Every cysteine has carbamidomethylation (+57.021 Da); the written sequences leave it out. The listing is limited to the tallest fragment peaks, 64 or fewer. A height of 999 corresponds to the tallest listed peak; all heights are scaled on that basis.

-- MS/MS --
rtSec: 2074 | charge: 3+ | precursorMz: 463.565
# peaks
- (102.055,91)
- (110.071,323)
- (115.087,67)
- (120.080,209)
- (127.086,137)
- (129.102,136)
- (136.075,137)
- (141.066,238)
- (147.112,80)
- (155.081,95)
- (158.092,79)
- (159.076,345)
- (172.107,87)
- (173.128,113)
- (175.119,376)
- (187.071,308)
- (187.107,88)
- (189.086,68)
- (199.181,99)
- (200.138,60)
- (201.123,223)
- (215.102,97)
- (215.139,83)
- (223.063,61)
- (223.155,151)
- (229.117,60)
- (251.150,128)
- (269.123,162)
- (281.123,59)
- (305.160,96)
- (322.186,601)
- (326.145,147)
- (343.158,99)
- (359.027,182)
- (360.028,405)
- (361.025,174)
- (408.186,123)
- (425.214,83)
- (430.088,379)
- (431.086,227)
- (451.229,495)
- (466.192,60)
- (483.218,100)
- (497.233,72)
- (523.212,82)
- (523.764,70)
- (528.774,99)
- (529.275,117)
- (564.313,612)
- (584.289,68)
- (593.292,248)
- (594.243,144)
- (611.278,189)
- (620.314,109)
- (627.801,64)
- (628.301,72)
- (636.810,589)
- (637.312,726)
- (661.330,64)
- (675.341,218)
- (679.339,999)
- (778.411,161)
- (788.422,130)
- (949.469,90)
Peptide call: ADVGPGNVDLEFR, probability 0.99
Formula: C60H93N17O21
Monoisotopic mass: 1387.6732 Da
Share of listed intensity explained: 52%
Bond coverage: 10 of 12
Peak annotations: 175.119 y1, 322.186 y2, 451.229 y3, 564.313 y4, 679.339 y5, 778.411 y6, 949.469 y8, 523.764 y9^2+, 187.071 b2, 343.158 b4, 497.233 b6, 611.278 b7, 158.092 y1-NH3, 305.160 y2-NH3, 661.330 y5-H2O, 593.292 y11-NH3^2+, 159.076 a2, 127.086 int(GP-CO), 155.081 int(GP), 187.107 int(DV-CO), 201.123 int(DL-CO), 215.102 int(DV), 229.117 int(DL), 269.123 int(PGN), 326.145 int(GPGN), 483.218 int(PGNVD), 102.055 immonium E, 120.080 immonium F

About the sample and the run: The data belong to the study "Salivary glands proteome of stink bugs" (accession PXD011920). Digested with trypsin. The mass spectrometer was Q Exactive Plus.